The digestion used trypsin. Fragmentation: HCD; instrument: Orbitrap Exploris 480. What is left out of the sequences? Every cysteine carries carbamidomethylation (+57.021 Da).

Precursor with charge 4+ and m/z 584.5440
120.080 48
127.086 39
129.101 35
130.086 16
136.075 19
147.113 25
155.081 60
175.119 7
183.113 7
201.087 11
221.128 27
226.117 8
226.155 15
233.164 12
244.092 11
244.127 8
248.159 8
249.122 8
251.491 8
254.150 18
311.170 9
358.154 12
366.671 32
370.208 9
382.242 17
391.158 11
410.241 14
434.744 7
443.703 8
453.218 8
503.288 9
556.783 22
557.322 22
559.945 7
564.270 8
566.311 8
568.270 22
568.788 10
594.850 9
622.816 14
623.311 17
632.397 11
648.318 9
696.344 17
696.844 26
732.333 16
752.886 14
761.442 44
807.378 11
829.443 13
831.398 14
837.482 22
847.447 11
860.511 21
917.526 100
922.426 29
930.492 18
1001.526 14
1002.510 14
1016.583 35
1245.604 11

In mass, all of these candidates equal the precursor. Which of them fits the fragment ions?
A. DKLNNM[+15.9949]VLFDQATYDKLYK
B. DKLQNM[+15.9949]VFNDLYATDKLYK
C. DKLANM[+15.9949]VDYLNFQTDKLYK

A, i.e. DKLNNM[+15.9949]VLFDQATYDKLYK. Compare the matched b and y ions: 11 for A, 3 for B and 2 for C.

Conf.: high, 99%
Ions assigned: {"120.080": "imm. F", "129.101": "y1-H2O", "366.671": "b6(2+)", "696.844": "y11(2+) M+1", "147.113": "y1", "556.783": "y9-NH3(2+)", "568.270": "b5-NH3", "136.075": "imm. Y", "930.492": "y7", "696.344": "y11(2+)", "732.333": "b6", "130.086": "y1-NH3", "752.886": "y12(2+)", "1001.526": "y8", "622.816": "y10(2+)", "831.398": "b7", "829.443": "y6", "358.154": "b6-NH3(2+)", "391.158": "int FDQ", "244.127": "b2", "226.117": "b2-H2O"}